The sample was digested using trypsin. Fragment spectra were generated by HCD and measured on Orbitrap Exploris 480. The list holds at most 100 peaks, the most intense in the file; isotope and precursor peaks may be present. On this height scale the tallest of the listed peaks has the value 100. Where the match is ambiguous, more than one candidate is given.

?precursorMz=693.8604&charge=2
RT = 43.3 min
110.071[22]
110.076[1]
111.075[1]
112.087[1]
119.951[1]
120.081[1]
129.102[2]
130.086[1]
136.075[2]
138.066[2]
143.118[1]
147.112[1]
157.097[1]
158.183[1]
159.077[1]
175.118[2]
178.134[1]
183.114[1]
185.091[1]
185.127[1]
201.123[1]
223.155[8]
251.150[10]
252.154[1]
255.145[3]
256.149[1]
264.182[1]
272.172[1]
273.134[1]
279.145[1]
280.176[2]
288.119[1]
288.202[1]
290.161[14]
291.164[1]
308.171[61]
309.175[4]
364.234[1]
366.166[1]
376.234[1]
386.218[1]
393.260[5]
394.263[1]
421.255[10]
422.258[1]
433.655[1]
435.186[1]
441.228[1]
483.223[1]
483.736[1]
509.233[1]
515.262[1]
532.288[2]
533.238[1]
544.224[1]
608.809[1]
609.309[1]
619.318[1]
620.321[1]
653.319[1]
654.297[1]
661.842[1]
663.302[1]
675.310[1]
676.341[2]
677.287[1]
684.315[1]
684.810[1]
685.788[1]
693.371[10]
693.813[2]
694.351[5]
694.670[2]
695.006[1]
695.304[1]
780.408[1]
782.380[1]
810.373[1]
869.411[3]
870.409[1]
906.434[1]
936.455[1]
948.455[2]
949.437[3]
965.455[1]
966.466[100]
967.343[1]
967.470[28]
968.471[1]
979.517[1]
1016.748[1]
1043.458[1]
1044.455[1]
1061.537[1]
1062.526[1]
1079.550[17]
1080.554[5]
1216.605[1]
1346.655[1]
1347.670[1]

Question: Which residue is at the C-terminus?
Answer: Arginine, symbol R.

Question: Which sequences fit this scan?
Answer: GLHLPSYSPYPR
Estimated confidence: very high, 99%

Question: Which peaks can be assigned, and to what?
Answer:
966.466 → y8
308.171 → b3
967.470 → y8 iso1
110.071 → imm(H)
1079.550 → y9
290.161 → b3-H2O
421.255 → b4
251.150 → LH internal
223.155 → LH-CO internal
393.260 → a4
1080.554 → y9 iso1
309.175 → b3 iso1
869.411 → y7
949.437 → y8-NH3
255.145 → y2-NH3
948.455 → y8-H2O
175.118 → y1
532.288 → y4
280.176 → a3
136.075 → imm(Y)
143.118 → a2
608.809 → y10²⁺
968.471 → y8 iso2
422.258 → b4 iso1
272.172 → y2
483.736 → y8²⁺
619.318 → y5
695.304 → PSYSPY internal
782.380 → y6
515.262 → y4-NH3
1216.605 → y10
870.409 → y7 iso1
394.263 → a4 iso1
291.164 → b3-H2O iso1
435.186 → PSYS internal
252.154 → LH internal iso1
185.091 → PS internal
1061.537 → y9-H2O
620.321 → y5 iso1
112.087 → imm(R-NH3)
1062.526 → y9-NH3
364.234 → LHL internal
111.075 → imm(H) iso1
609.309 → y10²⁺ iso1
256.149 → y2-NH3 iso1
157.097 → PS-CO internal

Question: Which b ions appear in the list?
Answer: b3 and b4.

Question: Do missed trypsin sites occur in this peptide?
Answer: Count: 0.

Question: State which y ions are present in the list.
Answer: y1, y2, y4, y5, y6, y7, y8, y9 and y10.